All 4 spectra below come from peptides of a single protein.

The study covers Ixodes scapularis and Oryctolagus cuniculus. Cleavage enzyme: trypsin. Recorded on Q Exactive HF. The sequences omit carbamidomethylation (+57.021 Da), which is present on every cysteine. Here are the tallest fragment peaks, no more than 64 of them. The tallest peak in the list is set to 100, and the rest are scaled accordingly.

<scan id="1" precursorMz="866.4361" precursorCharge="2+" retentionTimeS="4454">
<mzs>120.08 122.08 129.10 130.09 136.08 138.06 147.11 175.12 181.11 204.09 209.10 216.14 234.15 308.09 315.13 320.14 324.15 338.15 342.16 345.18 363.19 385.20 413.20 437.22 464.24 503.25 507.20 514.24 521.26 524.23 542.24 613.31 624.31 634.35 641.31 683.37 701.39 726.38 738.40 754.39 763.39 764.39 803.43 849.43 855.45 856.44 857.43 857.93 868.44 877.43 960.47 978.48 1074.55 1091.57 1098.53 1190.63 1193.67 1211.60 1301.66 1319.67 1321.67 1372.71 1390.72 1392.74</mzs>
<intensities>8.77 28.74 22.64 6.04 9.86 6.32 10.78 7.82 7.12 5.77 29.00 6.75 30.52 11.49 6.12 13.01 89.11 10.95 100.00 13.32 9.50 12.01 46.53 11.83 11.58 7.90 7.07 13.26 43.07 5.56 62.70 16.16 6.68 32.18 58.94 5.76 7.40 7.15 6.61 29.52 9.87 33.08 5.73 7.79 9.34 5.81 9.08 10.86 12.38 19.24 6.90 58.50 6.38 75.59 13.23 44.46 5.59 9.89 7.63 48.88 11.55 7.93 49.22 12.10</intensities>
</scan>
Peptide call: GFHAEVITNELGTESK (0.99)
Fragment ions: 342.16 [b3], 324.15 [b3-H2O], 1091.57 [y10], 542.24 [b5], 641.31 [b6], 978.48 [y9], 1390.72 [y13], 1319.67 [y12], 413.20 [b4], 1190.63 [y11], 521.26 [y5], 764.39 [y14^2], 634.35 [y6], 234.15 [y2], 754.39 [b7], 209.10 [internal HA], 129.10 [y1-H2O], 877.43 [y8], 613.31 [a6], 345.18 [y3-H2O], 514.24 [a5], 1098.53 [b10], 320.14 [internal HAE-H2O], 385.20 [a4], 437.22 [internal HAEV], 464.24 [y4], 338.15 [internal HAE], 857.93 [p-H2O^2 M+1], 147.11 [y1], 763.39 [y7], 363.19 [y3], 855.45 [b8], 857.43 [p-H2O^2], 120.08 [immonium F], 1372.71 [y13-H2O], 503.25 [y5-H2O], 1301.66 [y12-H2O], 181.11 [internal HA-CO], 960.47 [y9-H2O], 216.14 [y2-H2O], 1074.55 [y10-NH3], 130.09 [y1-NH3], 524.23 [b5-H2O]

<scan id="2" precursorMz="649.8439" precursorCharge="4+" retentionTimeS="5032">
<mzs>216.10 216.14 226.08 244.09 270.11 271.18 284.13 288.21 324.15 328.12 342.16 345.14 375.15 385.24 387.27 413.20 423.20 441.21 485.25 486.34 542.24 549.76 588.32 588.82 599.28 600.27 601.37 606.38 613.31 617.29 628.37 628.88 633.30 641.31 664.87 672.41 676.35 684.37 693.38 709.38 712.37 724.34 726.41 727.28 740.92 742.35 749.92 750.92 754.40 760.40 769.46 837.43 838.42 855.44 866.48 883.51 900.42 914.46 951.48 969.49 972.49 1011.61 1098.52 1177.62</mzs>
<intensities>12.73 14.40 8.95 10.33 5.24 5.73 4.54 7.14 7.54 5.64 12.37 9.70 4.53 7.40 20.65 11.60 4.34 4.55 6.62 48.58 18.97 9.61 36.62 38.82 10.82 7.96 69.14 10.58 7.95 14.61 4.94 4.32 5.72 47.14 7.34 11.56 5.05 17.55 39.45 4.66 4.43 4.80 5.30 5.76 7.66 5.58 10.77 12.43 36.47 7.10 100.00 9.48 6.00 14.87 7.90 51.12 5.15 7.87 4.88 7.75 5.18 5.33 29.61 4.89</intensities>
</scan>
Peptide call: GFHAEVITNELGTESKNPADVVIR (0.99)
Fragment ions: 769.46 [y7], 601.37 [y5], 883.51 [y8], 486.34 [y4], 641.31 [b6], 693.38 [y13^2], 754.40 [b7], 387.27 [y3], 542.24 [b5], 684.37 [y13-H2O^2], 855.44 [b8], 216.14 [internal SK], 216.10 [internal TN], 342.16 [b3], 413.20 [b4], 672.41 [y6], 749.92 [y14^2], 244.09 [internal NE], 345.14 [internal TNE], 837.43 [b8-H2O], 226.08 [internal NE-H2O], 866.48 [y8-NH3], 914.46 [b17^2], 969.49 [b9], 740.92 [y14-H2O^2], 324.15 [b3-H2O], 385.24 [y7^2], 664.87 [y12^2], 288.21 [y2], 485.25 [b9^2], 271.18 [y2-NH3], 1011.61 [y9], 951.48 [b9-H2O], 284.13 [internal PAD], 375.15 [internal GTES]

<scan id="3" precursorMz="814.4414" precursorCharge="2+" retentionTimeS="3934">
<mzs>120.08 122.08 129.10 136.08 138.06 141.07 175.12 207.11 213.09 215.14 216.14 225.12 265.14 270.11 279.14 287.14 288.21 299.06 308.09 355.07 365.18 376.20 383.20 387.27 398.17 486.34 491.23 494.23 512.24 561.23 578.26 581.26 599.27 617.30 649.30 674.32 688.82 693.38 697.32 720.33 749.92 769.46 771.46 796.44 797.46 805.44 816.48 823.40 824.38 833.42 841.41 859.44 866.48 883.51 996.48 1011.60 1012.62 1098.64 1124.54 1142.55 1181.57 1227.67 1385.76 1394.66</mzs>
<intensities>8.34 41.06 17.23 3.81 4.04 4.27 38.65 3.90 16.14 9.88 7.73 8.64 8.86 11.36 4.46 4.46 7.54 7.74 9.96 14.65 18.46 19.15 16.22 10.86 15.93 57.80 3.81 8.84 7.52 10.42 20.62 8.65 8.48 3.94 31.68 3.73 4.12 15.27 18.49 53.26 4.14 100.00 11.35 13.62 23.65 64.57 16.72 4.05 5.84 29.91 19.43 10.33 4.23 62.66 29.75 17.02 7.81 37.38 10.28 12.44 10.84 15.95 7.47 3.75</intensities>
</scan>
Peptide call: ELGTESKNPADVVIR (0.99)
Fragment ions: 769.46 [y7], 805.44 [p-H2O^2], 883.51 [y8], 486.34 [y4], 175.12 [y1], 1098.64 [y10], 841.41 [b8-H2O], 1011.60 [y9], 383.20 [b4-H2O], 1227.67 [y11], 398.17 [internal NPAD], 693.38 [y13^2], 1142.55 [b11], 387.27 [y3], 1124.54 [b11-H2O], 215.14 [a2], 225.12 [b2-H2O], 599.27 [b6-H2O], 216.14 [internal SK], 288.21 [y2], 512.24 [b5-H2O], 1385.76 [y13], 866.48 [y8-NH3], 749.92 [y14^2]

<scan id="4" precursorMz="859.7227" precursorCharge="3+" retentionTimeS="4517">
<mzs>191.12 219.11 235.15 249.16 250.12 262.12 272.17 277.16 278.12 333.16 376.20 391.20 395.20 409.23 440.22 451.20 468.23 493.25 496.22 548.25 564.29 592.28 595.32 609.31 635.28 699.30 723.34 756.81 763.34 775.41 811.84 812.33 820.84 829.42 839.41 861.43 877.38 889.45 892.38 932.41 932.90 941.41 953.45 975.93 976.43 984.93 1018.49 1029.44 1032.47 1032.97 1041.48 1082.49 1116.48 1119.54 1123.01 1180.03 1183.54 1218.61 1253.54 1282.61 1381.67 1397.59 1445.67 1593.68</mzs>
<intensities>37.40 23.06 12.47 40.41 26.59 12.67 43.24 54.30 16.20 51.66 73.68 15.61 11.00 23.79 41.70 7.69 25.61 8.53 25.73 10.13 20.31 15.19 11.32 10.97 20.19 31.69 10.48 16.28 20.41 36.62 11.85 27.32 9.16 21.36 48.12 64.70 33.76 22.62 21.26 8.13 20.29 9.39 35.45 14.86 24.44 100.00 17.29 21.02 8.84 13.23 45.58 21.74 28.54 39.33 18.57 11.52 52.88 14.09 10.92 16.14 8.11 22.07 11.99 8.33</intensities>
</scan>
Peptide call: AFNYLSQLQDGSHSHEQSGDGSGR (0.99)
Fragment ions: 984.93 [y19^2], 376.20 [y4], 277.16 [internal YL], 333.16 [b3], 1041.48 [y20^2], 249.16 [internal YL-CO], 191.12 [a2], 877.38 [y17^2], 699.30 [y14^2], 1116.48 [y11], 812.33 [y16-NH3^2], 250.12 [internal NY-CO], 496.22 [b4], 468.23 [a4], 976.43 [y19-NH3^2], 219.11 [b2], 1397.59 [y14], 892.38 [y9], 1029.44 [y10], 763.34 [y8], 932.90 [y18-NH3^2], 635.28 [y7], 1123.01 [y21^2], 756.81 [y15^2], 278.12 [internal NY], 391.20 [internal NYL], 592.28 [b5-NH3], 975.93 [y19-H2O^2], 1032.97 [y20-NH3^2], 262.12 [internal FN], 811.84 [y16-H2O^2], 1180.03 [y22^2], 609.31 [b5], 1253.54 [y12], 548.25 [y6], 941.41 [y18^2], 820.84 [y16^2], 1032.47 [y20-H2O^2], 932.41 [y18-H2O^2]

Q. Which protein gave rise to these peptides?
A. Cuticular protein, putative (IscW_ISCW008454, B7PRE4, Ixodes scapularis).

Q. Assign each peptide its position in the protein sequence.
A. AFNYLSQLQDGSHSHEQSGDGSGR (31-54), GFHAEVITNELGTESK (79-94), GFHAEVITNELGTESKNPADVVIR (79-102), ELGTESKNPADVVIR (88-102).

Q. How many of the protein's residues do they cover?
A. 48 of its 122 residues (39%).